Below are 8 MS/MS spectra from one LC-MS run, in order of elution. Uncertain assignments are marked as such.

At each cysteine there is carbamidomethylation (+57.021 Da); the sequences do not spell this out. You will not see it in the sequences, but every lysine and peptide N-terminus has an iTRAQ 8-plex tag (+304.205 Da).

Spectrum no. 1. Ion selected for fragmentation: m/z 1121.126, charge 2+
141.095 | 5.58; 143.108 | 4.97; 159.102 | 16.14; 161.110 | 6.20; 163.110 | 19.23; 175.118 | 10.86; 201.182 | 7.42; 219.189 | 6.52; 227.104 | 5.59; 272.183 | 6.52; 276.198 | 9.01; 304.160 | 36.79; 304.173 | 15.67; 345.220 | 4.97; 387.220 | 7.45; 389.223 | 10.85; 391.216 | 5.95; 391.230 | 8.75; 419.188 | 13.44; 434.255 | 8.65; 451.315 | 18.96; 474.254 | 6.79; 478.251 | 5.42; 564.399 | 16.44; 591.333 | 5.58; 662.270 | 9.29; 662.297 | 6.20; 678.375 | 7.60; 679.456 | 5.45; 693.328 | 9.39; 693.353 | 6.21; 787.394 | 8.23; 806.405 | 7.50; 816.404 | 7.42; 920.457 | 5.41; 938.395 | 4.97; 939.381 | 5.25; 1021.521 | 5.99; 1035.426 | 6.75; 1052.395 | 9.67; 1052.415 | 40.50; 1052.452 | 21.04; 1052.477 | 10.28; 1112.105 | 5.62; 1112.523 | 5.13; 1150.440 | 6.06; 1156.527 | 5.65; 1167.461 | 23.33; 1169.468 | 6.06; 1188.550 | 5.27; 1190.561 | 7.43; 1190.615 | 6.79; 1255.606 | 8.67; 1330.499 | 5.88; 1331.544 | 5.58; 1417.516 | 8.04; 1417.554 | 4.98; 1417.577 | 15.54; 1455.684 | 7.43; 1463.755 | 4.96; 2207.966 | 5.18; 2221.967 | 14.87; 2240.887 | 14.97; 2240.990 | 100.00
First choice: ESGDINTITEVVDLK [probable]
Ions assigned: 434.26 (b1), 451.32 (y1), 564.40 (y2), 693.33 (b4), 806.41 (b5), 920.46 (b6), 1021.52 (b7), 1112.11 (parent-18(2+)), 1463.76 (b11)

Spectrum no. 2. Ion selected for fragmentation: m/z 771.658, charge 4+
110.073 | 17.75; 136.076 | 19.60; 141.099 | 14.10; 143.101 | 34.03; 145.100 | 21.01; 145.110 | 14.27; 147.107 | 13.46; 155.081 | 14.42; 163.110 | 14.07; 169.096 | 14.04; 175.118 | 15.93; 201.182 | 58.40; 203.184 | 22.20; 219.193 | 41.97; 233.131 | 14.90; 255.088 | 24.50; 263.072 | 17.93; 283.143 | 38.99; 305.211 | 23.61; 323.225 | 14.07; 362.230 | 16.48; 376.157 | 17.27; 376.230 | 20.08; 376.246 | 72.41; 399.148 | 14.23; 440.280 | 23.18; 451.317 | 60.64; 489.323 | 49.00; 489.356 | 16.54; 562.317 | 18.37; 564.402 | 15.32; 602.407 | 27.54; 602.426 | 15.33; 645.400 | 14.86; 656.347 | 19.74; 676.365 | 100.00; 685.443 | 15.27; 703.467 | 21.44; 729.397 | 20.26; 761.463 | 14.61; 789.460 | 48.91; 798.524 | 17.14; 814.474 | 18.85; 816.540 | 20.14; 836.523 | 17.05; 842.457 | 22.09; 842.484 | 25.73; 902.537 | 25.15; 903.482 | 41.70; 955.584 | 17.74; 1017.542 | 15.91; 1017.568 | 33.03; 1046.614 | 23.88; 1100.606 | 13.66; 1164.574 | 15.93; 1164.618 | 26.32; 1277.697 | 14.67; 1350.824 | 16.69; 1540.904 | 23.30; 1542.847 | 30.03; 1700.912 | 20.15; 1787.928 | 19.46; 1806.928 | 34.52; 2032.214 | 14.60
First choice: AWNIIDM[+15.9949]IPGQATGAYSHSQGIK with an M+1 precursor [probable]
Ions assigned: 110.07 (immonium H), 136.08 (immonium Y), 305.21 (tag ion), 376.16 (int IDM[+15.9949]), 376.25 (b1), 451.32 (y1), 564.40 (y2), 676.37 (b3), 761.46 (a4), 789.46 (b4), 836.52 (y5), 902.54 (b5), 903.48 (y15(2+)), 1017.57 (b6), 1100.61 (b7-64), 1164.62 (b7), 1277.70 (b8), 1787.93 (y15-18)

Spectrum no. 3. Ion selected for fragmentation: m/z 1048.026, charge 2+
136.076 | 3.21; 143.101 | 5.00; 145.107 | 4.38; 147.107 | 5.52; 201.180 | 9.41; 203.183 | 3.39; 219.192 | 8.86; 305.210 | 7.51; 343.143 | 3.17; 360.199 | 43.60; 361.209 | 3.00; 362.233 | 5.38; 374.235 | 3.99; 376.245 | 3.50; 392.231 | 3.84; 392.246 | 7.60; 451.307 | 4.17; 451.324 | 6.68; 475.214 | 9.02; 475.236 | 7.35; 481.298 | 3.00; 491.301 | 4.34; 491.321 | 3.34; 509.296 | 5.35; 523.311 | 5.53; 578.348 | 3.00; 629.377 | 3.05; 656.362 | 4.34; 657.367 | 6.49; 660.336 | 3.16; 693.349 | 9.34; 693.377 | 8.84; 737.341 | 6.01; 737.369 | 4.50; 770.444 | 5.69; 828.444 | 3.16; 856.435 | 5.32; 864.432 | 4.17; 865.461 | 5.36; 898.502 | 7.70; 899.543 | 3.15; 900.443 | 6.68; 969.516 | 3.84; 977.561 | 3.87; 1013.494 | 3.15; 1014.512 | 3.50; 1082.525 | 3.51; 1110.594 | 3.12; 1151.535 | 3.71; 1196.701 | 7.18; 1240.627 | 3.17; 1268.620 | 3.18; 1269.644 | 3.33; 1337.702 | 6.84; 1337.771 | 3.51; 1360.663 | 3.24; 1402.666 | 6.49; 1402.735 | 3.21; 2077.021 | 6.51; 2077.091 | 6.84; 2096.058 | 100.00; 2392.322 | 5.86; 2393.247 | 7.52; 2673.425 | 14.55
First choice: SVSDYLYNNFLN[+0.9840]GQR [secure]
Ions assigned: 136.08 (immonium Y), 305.21 (tag ion), 360.20 (y3), 392.25 (b1), 491.32 (b2), 578.35 (b3), 693.38 (b4), 828.44 (a5), 856.44 (b5), 969.52 (b6), 1360.66 (b9), 1402.67 (y11)

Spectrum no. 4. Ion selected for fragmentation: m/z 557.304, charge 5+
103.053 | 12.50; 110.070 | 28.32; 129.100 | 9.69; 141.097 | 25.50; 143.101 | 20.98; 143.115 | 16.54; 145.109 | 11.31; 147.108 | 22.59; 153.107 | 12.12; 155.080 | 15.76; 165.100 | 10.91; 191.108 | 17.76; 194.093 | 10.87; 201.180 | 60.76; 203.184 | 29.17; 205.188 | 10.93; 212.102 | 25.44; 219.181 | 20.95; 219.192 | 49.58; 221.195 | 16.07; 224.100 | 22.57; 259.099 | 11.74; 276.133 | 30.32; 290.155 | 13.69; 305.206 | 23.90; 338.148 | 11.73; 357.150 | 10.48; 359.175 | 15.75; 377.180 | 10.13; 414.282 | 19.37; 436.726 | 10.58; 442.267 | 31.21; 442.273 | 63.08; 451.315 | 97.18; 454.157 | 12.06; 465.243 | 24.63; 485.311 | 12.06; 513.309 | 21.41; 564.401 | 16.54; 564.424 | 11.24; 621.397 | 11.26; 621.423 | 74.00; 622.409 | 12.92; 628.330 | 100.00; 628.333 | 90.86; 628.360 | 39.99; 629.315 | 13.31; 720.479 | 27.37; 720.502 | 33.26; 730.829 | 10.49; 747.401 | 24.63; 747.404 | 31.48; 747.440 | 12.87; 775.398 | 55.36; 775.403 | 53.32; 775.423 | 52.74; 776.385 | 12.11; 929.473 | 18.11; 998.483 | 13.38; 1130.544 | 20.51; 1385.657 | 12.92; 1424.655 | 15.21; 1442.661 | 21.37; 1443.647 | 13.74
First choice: HADFPGSNN[+0.9840]GTGLFQTIVGLK [probable]
Ions assigned: 110.07 (immonium H), 377.18 (int FQT), 414.28 (a1), 436.73 (b5(2+)), 442.27 (int QTIV), 442.27 (b1), 451.32 (y1), 465.24 (b6(2+)), 485.31 (a2), 513.31 (b2), 564.40 (y2), 621.42 (y3), 628.33 (b3), 720.50 (y4), 730.83 (b12(2+)), 747.40 (a4), 775.40 (b4), 929.47 (b6), 998.48 (b7-18), 1130.54 (b8), 1385.66 (b11-18), 1442.66 (b12-18), 1443.65 (b12-17)

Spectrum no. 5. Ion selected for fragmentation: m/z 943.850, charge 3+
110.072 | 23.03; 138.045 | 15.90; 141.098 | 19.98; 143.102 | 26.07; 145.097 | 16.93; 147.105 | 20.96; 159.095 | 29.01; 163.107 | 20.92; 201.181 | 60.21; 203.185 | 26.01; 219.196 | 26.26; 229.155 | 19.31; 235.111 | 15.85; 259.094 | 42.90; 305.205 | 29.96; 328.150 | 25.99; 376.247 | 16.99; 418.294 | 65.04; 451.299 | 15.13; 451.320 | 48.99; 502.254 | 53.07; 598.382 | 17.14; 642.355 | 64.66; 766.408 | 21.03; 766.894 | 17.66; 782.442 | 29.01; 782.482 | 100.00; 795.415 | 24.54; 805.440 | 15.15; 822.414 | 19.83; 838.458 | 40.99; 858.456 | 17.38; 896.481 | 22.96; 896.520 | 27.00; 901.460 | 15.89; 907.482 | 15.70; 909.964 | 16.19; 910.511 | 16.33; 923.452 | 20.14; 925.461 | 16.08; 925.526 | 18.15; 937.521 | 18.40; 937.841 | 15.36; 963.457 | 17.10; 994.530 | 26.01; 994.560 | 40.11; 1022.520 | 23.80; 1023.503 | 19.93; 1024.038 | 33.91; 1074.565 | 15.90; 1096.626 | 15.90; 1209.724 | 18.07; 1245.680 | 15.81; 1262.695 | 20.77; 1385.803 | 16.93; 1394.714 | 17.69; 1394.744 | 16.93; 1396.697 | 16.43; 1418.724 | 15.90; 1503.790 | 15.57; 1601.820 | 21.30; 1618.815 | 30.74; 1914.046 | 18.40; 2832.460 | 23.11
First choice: LSFADGVWVDHSLSLNPSFK with an M+2 precursor [secure]
Ions assigned: 110.07 (immonium H), 418.29 (b1), 451.32 (y1), 598.38 (y2), 766.41 (b11(2+)), 782.48 (y4), 838.46 (b5), 896.52 (y5), 909.96 (b14(2+)), 937.52 (parent-17(3+)), 994.56 (b7), 1096.63 (y7), 1209.72 (y8), 1394.71 (b10), 1618.82 (b12)

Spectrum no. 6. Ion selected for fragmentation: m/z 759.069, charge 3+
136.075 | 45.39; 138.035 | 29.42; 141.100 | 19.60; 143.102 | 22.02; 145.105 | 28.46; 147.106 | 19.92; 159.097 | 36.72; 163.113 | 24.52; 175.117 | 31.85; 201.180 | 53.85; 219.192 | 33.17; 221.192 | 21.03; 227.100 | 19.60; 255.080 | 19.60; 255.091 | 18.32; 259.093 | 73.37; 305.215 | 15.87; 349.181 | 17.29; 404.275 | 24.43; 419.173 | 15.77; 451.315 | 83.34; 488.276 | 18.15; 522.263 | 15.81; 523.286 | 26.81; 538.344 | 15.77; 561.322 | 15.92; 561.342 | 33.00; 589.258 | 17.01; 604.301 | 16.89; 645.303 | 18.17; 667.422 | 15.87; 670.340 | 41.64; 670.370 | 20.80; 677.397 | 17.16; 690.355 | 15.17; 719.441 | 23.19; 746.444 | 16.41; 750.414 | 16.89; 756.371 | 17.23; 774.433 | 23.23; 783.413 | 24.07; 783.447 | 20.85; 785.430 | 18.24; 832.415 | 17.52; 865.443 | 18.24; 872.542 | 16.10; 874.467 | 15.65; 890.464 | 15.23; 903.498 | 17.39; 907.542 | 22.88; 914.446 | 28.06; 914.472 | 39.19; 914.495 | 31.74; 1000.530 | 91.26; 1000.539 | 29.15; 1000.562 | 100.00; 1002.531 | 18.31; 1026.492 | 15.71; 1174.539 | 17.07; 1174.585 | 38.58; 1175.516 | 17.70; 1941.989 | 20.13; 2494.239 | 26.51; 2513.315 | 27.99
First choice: AM[+15.9949]FLMMEVPENVVLSSR with an M+2 precursor [secure]
Ions assigned: 175.12 (y1), 349.18 (y3), 523.29 (b2), 561.34 (y5), 670.34 (b3), 719.44 (b4-64), 774.43 (y7), 783.45 (b4), 903.50 (y8), 914.47 (b5), 1000.54 (y9), 1174.54 (b7)

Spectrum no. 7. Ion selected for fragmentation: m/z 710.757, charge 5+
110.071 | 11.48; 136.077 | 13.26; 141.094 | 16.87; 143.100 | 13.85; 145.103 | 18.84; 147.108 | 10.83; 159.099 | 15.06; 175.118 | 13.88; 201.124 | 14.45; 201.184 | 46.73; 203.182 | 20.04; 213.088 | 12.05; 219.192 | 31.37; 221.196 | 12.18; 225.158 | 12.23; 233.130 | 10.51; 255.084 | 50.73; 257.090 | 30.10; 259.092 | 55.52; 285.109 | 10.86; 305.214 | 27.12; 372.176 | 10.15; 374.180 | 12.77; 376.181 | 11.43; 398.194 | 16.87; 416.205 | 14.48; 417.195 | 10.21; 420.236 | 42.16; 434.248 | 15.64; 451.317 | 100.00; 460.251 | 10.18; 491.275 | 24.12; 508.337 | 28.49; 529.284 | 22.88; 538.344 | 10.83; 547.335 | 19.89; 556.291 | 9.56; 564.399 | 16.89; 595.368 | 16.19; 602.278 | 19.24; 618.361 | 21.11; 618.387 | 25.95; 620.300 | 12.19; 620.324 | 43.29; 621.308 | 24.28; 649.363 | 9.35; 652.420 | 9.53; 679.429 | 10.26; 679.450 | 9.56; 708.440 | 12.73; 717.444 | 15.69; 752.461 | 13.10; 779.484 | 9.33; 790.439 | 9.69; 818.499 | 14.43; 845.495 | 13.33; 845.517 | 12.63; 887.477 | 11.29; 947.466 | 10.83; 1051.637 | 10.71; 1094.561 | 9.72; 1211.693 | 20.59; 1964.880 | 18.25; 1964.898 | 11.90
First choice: DAEPTEFEESVGQALFDLENTNQDLK with an M+2 precursor [uncertain]; alternatively DAEPTEFEESVGQALFDLEN[+0.9840]TNQDLK with an M+1 precursor [outside chance]; alternatively DAEPTEFEESIGQALFDLENTNTELK with an M+1 precursor [outside chance]; alternatively DAEPTEFEESVGQALFDLENTN[+0.9840]QDLK with an M+1 precursor [outside chance]
Ions assigned under the best match: 305.21 (tag ion), 420.24 (b1), 451.32 (y1), 460.25 (int QALF), 491.28 (b2), 564.40 (y2), 620.32 (b3), 679.43 (y3), 947.47 (b6)

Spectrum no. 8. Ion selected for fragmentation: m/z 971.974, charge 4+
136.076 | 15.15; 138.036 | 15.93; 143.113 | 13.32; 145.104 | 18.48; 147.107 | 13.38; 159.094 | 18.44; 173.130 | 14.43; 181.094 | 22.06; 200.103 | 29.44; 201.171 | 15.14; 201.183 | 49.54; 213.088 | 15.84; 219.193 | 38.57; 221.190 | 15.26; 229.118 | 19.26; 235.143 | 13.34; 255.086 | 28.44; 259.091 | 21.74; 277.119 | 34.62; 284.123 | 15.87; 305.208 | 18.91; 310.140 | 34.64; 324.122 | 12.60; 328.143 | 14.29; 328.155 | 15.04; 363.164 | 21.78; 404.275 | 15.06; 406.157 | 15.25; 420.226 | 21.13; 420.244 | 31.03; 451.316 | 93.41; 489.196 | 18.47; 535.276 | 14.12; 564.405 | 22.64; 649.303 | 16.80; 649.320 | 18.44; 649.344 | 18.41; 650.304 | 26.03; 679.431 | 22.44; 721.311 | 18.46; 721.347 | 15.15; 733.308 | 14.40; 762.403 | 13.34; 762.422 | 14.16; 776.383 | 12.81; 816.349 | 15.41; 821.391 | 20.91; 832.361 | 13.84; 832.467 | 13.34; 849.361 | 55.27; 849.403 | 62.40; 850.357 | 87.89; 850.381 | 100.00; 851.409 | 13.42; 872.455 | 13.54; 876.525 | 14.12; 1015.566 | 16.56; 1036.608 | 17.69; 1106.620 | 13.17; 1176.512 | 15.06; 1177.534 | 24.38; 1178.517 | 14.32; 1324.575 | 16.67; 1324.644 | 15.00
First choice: DN[+0.9840]DAEPTEFEETVAQYVFDLENTNQDLK with an M+1 precursor [favoured]; alternatively DNDAEPTEFEETVAQYVFDLENTNQDLK with an M+2 precursor [outside chance]
Ions assigned under the best match: 136.08 (immonium Y), 310.14 (int EPT-18), 328.16 (int EPT), 420.24 (b1), 451.32 (y1), 535.28 (b2), 564.41 (y2), 650.30 (b3), 679.43 (y3), 721.35 (b4), 733.31 (int PTEFEE), 832.36 (b5-18), 850.38 (b5), 1177.53 (b8), 1324.58 (b9)

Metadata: In terms of species, the sample is from Arachis hypogaea. Sample details: run type: fraction series; material: shell; extract: high-pH reversed-phase peptide fraction; itraq channels: mixed treatment conditions. Proteins were proteolysed with trypsin. The peptides were measured on TripleTOF 5600.